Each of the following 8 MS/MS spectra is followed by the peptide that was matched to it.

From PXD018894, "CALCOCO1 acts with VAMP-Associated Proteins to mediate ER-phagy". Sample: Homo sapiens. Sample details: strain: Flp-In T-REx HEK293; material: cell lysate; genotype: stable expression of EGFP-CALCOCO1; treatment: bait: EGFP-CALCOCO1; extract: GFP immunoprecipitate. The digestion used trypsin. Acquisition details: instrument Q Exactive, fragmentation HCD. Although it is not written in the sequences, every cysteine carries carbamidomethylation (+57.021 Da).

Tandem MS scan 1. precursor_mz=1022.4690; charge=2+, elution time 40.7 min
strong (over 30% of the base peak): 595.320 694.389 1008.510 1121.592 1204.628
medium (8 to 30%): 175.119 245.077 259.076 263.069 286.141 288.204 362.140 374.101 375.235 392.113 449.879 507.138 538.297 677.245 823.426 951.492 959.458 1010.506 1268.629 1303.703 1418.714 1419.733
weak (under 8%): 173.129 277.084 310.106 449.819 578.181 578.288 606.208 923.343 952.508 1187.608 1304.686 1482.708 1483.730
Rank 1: VADEM(+15.99)DVM(+15.99)LGQEVGYSIR (99%)
Precursor error: -2.7 ppm | Neutral mass: 2042.923 Da
Peak identities: {"y_1": 175.119, "y_2": 288.204, "y_3": 375.235, "y_4": 538.297, "y_5": 595.320, "y_6": 694.389, "y_7": 823.426, "y_8": 951.492, "y_9": 1008.510, "y_10": 1121.592, "y_11": 1268.629, "y_13": 1482.708, "b_3": 286.141, "b_6": 677.245, "b_8": 923.343, "y_5-17": 578.288, "y_11-64": 1204.628, "y_12-64": 1303.703, "DE internal": 245.077, "EM(+15.99)-18 internal": 259.076, "M(+15.99)D internal": 263.069, "EM(+15.99) internal": 277.084, "M(+15.99)DV internal": 362.140, "DEM(+15.99)-18 internal": 374.101, "DEM(+15.99) internal": 392.113, "DEM(+15.99)D internal": 507.138}

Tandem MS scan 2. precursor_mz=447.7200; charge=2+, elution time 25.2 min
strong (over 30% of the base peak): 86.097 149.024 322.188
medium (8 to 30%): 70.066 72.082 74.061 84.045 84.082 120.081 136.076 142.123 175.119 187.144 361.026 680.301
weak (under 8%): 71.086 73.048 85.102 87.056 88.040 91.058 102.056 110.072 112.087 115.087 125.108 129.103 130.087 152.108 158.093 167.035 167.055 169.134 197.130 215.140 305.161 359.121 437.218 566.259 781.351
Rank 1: LTNEDFR (99%)
Precursor error: +1.3 ppm | Neutral mass: 893.425 Da
Peak identities: {"y_1": 175.119, "y_2": 322.188, "y_3": 437.218, "y_4": 566.259, "y_5": 680.301, "y_6": 781.351, "b_2": 215.140, "y_1-17": 158.093, "y_2-17": 305.161, "b_2-18": 197.130, "a_2": 187.144, "NED internal": 359.121, "imm(T)": 74.061, "imm(E-18)": 84.045, "imm(L/I)": 86.097, "imm(N)": 87.056, "imm(D)": 88.040, "imm(E)": 102.056, "imm(R-17)": 112.087, "imm(F)": 120.081}

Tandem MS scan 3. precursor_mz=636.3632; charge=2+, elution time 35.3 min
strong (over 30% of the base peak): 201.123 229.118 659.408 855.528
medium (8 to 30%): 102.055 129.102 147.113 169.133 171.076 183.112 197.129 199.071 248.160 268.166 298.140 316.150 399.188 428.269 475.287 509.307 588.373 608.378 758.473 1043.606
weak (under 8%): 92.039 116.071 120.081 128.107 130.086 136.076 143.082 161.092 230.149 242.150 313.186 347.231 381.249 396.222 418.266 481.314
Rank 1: VESTPVALGAVTK (99%)
Precursor error: -1.1 ppm | Neutral mass: 1270.712 Da
Peak identities: {"y_1": 147.113, "y_2": 248.160, "y_3": 347.231, "y_4": 418.266, "y_5": 475.287, "y_6": 588.373, "y_7": 659.408, "y_8": 758.473, "y_9": 855.528, "y_9^2+": 428.269, "y_11": 1043.606, "b_2": 229.118, "b_3": 316.150, "y_1-18": 129.102, "y_1-17": 130.086, "y_2-18": 230.149, "b_3-18": 298.140, "b_4-18": 399.188, "a_2": 201.123, "PV-28 internal": 169.133, "PV internal": 197.129, "ALG internal": 242.150, "PVA internal": 268.166, "ALGA internal": 313.186, "PVAL internal": 381.249, "PVALGA internal": 509.307, "imm(E)": 102.055}

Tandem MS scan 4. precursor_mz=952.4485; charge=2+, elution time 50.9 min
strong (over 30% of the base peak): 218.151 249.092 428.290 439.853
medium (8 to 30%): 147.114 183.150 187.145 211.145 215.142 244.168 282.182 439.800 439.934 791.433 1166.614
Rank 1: M(+15.99)TGM(+15.99)GEVDFLTFDPIAK (90%)
Precursor error: +4.3 ppm | Neutral mass: 1902.882 Da
Peak identities: {"y_1": 147.114, "y_2": 218.151, "y_4": 428.290, "y_7": 791.433, "y_10": 1166.614, "b_2": 249.092, "PI-28 internal": 183.150, "LT-28 internal": 187.145, "PI internal": 211.145, "LT internal": 215.142, "PIA internal": 282.182}

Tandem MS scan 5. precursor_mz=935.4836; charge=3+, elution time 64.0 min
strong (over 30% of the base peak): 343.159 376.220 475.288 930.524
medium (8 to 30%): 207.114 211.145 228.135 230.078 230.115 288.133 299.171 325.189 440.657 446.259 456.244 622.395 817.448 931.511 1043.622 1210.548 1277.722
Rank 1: AINPLLDDDDQVAFSFILDNIVTQK (90%)
Precursor error: +0.3 ppm | Neutral mass: 2803.429 Da
Peak identities: {"y_3": 376.220, "y_4": 475.288, "y_7": 817.448, "y_8": 930.524, "y_9": 1043.622, "y_11": 1277.722, "b_3": 299.171, "b_6": 622.395, "b_11": 1210.548, "PL internal": 211.145, "IN internal": 228.135, "DN internal": 230.078, "TQ internal": 230.115, "INP internal": 325.189, "ILDN internal": 456.244}

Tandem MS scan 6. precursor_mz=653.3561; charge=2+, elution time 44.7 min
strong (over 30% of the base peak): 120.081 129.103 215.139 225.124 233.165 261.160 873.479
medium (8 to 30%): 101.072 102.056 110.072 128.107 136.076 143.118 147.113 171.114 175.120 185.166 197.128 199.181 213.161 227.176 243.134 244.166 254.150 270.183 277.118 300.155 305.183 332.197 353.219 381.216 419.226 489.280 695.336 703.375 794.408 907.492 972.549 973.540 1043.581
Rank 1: ELGVLVFENSAK (99%)
Precursor error: +0.0 ppm | Neutral mass: 1304.698 Da
Peak identities: {"y_1": 147.113, "y_3": 305.183, "y_4": 419.226, "y_6": 695.336, "y_7": 794.408, "y_8": 907.492, "b_2": 243.134, "b_3": 300.155, "y_1-18": 129.103, "b_2-18": 225.124, "b_4-18": 381.216, "a_1": 102.056, "a_2": 215.139, "LG-28 internal": 143.118, "LG internal": 171.114, "VL-28 internal": 185.166, "VL internal": 213.161, "LGV internal": 270.183, "FE internal": 277.118, "imm(F)": 120.081}

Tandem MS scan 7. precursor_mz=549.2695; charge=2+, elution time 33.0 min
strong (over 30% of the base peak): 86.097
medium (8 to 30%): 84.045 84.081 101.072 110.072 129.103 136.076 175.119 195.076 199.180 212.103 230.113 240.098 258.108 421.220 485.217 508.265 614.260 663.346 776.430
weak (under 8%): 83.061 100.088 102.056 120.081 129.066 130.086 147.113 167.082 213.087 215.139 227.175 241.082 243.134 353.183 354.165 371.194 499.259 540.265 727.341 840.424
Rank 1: QELLEYM(+15.99)R (99%)
Precursor error: +2.0 ppm | Neutral mass: 1096.524 Da
Peak identities: {"y_1": 175.119, "y_3": 485.217, "y_4": 614.260, "y_5": 727.341, "y_6": 840.424, "b_2": 258.108, "b_3": 371.194, "y_3-64": 421.220, "y_5-64": 663.346, "y_6-64": 776.430, "b_2-18": 240.098, "b_2-17": 241.082, "b_3-18": 353.183, "b_3-17": 354.165, "a_1": 101.072, "a_2": 230.113, "precursor-18^2+": 540.265, "LL-28 internal": 199.180, "EL-28 internal": 215.139, "LL internal": 227.175, "EL internal": 243.134, "imm(E-18)": 84.045, "imm(L/I)": 86.097, "imm(E)": 102.056, "imm(Y)": 136.076}

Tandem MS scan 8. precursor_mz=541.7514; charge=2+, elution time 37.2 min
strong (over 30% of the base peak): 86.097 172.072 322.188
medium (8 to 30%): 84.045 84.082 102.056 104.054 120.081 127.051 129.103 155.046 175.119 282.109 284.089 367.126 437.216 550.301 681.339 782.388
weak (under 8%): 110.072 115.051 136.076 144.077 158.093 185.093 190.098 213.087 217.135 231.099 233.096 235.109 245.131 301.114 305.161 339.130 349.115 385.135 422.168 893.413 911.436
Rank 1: GNETMLDFR (99%)
Precursor error: +1.8 ppm | Neutral mass: 1081.488 Da
Peak identities: {"y_1": 175.119, "y_2": 322.188, "y_3": 437.216, "y_4": 550.301, "y_5": 681.339, "y_6": 782.388, "y_7": 911.436, "b_2": 172.072, "b_3": 301.114, "y_1-17": 158.093, "y_2-17": 305.161, "y_7-18": 893.413, "b_2-17": 155.046, "b_3-17": 284.089, "b_4-17": 385.135, "a_2": 144.077, "ET-18 internal": 213.087, "ML-28 internal": 217.135, "ET internal": 231.099, "TM internal": 233.096, "ML internal": 245.131, "imm(E-18)": 84.045, "imm(L/I)": 86.097, "imm(E)": 102.056, "imm(M)": 104.054, "imm(F)": 120.081}